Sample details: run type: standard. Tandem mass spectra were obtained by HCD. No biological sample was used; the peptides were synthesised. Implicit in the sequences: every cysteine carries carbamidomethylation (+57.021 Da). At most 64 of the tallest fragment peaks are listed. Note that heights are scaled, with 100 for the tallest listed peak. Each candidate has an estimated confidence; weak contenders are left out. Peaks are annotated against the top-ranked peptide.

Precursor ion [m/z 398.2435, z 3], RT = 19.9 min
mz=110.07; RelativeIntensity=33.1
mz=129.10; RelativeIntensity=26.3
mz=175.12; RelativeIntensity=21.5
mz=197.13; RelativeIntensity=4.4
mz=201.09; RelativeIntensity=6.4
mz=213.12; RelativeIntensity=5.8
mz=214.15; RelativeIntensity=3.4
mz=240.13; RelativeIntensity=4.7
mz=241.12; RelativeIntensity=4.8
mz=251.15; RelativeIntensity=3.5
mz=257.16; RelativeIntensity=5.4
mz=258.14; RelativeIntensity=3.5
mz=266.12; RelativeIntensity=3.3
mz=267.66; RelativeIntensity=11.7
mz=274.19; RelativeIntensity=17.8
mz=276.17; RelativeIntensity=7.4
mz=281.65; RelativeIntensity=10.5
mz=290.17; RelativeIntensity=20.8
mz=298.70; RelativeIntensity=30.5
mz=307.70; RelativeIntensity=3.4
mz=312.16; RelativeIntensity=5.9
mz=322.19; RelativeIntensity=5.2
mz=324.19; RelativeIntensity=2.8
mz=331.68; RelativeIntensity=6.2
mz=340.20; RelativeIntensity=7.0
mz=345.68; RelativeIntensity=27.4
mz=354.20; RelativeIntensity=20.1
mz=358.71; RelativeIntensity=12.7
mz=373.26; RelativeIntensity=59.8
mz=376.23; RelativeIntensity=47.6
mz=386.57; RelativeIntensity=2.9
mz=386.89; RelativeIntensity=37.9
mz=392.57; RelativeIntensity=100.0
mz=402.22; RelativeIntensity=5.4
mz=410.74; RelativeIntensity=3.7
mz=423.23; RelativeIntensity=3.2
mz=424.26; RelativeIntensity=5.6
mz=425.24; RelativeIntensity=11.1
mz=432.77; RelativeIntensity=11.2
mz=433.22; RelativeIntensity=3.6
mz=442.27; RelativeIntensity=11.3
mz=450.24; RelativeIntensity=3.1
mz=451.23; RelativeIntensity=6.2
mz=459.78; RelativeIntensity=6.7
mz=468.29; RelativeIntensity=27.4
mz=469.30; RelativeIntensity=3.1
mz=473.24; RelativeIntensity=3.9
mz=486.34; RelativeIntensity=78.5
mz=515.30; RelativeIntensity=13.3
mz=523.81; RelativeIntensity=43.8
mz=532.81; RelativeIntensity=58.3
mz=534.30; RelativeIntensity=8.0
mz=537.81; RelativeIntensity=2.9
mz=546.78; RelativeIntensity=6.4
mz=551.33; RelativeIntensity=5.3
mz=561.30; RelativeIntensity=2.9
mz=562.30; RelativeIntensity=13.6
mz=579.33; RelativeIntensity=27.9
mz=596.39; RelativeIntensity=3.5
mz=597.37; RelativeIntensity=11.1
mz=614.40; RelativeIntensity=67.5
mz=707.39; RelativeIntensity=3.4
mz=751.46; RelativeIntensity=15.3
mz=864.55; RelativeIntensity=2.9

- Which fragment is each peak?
  175.12 = y1 +R; 274.19 = y2 +V; 373.26 = y3 +V; 486.34 = y4 +I; 614.40 = y5 +Q; 307.70 = y5²⁺; 751.46 = y6 +H; 376.23 = y6²⁺; 864.55 = y7 +L; 432.77 = y7²⁺; 468.29 = y8²⁺ +A; 532.81 = y9²⁺ +E; 258.14 = b2 +KE; 442.27 = b4 +AL; 579.33 = b5 +H; 290.17 = b5²⁺; 707.39 = b6 +Q; 354.20 = b6²⁺; 410.74 = b7²⁺ +I; 257.16 = y2-NH3; 597.37 = y5-NH3; 459.78 = y8-NH3²⁺; 523.81 = y9-H2O²⁺; 240.13 = b2-H2O; 241.12 = b2-NH3; 312.16 = b3-NH3; 424.26 = b4-H2O; 425.24 = b4-NH3; 213.12 = b4-NH3²⁺; 562.30 = b5-NH3; 281.65 = b5-NH3²⁺; 345.68 = b6-NH3²⁺; 402.22 = b7-NH3²⁺; 551.33 = a5; 392.57 = p-NH3³⁺; 201.09 = internal-EA; 251.15 = internal-LH; 266.12 = internal-HQ; 322.19 = internal-ALH; 450.24 = internal-ALHQ; 110.07 = imm(H)

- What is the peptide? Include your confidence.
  {"KEALHQIVVR": "secure, 99%"}